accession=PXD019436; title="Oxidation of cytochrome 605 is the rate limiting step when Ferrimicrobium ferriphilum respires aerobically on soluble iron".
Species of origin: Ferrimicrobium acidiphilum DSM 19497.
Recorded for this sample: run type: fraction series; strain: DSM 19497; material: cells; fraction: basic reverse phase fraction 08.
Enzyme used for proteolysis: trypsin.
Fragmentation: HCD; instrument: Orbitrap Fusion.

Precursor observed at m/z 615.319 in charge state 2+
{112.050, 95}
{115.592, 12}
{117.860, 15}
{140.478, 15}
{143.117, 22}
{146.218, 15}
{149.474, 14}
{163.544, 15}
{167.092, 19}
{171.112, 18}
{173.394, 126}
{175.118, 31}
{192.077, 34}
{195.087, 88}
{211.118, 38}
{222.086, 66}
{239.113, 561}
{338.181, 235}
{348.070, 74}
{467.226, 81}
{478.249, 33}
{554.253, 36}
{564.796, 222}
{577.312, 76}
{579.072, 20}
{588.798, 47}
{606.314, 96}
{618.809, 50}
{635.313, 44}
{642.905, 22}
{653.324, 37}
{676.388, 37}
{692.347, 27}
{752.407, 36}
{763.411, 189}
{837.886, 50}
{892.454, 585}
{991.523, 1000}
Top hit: THVESVVTAMR (near certain)
PTMs: none; Chemical formula: C51H88N16O17S; Theoretical neutral mass: 1228.6234 Da; Share of listed intensity explained: 79%; Bonds covered: 8 of 10; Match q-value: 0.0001; Protein match: DUF2510 domain-containing protein (FEAC_18830, A0A0D8FTW9); Location: 181-191; Order not fixed by the main ion series: T8-M10
Peaks accounted for:
175.118: y1
211.118: a2
239.113: b2
338.181: b3
467.226: b4
478.249: y4
554.253: b5
564.796: y10²⁺
577.312: y5
606.314: p-H2O²⁺
635.313: b6-H2O
653.324: b6
676.388: y6
763.411: y7
892.454: y8
991.523: y9